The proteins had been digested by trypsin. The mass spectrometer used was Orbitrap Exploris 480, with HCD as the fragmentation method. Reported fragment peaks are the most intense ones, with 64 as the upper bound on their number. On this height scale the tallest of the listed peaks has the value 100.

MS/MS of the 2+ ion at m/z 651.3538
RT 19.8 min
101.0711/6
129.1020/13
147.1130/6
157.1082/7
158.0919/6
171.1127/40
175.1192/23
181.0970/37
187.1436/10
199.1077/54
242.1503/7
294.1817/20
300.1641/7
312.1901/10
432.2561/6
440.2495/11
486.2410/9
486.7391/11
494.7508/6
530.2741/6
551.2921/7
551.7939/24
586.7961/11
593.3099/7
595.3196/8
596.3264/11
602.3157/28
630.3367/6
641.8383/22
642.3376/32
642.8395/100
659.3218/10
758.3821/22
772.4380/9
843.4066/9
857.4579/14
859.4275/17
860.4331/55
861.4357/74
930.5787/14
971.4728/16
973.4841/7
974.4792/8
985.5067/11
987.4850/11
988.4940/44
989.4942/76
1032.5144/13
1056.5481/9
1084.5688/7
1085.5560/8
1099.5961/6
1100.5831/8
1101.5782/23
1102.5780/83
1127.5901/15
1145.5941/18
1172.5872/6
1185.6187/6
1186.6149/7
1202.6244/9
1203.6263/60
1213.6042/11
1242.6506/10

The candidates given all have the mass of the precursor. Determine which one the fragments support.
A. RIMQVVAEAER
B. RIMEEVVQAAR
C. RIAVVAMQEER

Answer: B

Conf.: firm, 99%
Interpreted peaks: 101.07: imm Q | 157.11: y(1)-18 | 158.09: y(1)-17 | 175.12: y(1) | 300.16: y(3)-17 | 530.27: b(4) | 642.34: precursor-18^2 | 642.84: precursor-17^2 | 659.32: b(5) | 758.38: b(6) | 772.44: y(7) | 857.46: b(7) | 985.51: b(8) | 1032.51: y(9) | 1056.55: b(9) | 1099.60: a(10) | 1127.59: b(10) | 1145.59: y(10)